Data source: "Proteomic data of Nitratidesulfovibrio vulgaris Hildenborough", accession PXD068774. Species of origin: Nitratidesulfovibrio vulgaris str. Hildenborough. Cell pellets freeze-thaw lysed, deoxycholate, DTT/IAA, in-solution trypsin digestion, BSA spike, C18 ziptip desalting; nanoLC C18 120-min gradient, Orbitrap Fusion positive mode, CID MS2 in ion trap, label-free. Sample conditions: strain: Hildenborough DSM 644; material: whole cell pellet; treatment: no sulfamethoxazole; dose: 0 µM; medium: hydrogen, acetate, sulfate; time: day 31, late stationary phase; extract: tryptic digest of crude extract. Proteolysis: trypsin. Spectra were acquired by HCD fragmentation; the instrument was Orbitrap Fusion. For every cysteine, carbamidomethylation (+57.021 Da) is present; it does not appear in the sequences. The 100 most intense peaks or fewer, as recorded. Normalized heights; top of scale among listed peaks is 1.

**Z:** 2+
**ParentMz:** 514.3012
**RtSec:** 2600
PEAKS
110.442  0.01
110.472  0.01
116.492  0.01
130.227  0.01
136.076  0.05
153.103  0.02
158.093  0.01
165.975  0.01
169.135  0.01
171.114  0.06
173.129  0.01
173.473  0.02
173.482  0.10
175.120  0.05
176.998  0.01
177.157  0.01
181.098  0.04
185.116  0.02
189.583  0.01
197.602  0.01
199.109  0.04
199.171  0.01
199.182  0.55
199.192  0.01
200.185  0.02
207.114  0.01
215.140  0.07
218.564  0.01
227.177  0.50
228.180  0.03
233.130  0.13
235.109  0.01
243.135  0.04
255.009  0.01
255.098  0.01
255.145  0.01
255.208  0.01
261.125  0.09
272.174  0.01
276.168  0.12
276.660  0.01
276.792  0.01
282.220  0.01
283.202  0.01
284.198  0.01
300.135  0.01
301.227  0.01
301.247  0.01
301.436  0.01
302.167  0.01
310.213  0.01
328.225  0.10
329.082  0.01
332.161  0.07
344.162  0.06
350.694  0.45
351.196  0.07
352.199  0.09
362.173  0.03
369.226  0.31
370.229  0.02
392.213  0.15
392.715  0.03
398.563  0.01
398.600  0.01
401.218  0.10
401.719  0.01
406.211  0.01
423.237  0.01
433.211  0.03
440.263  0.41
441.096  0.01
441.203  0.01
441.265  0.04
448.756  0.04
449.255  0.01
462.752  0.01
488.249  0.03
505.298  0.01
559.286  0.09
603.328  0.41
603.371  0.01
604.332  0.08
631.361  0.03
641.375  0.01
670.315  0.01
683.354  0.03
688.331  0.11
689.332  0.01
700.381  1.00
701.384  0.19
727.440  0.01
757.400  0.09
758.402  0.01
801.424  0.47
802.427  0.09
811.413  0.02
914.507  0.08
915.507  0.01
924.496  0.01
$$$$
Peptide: LLTPYAPPR
Match probability: 0.99
Elemental formula: C49H78N12O12 | Mass error: +1.6 ppm | Share of listed intensity explained: 86% | Bond coverage: 8 of 8 | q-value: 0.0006 | Order taken from the database: none
Peak annotations: imm(Y) 136.076, y1-NH3 158.093, TP-CO internal 171.114, y1 175.120, TP-H2O internal 181.098, TP internal 199.109, a2 199.182, a2 isotope 200.185, YA-CO internal 207.114, LT internal 215.140, b2 227.177, b2 isotope 228.180, PY-CO internal 233.130, YA internal 235.109, y2-NH3 255.145, PY internal 261.125, y2 272.174, y5++ 302.167, b3-H2O 310.213, b3 328.225, PYA internal 332.161, TPY-H2O internal 344.162, y6++ 350.694, y6++ isotope 351.196, y3-NH3 352.199, TPY internal 362.173, y3 369.226, y3 isotope 370.229, y7-H2O++ 392.213, y7-H2O++ isotope 392.715, y7++ 401.218, y7++ isotope 401.719, y4-NH3 423.237, TPYA internal 433.211, y4 440.263, y4 isotope 441.265, y8-H2O++ 448.756, y8-H2O++ isotope 449.255, precursor-H2O++ 505.298, y5 603.328, y5 isotope 604.332, y6-NH3 683.354, y6 700.381, y6 isotope 701.384, y7 801.424, y7 isotope 802.427, y8 914.507, y8 isotope 915.507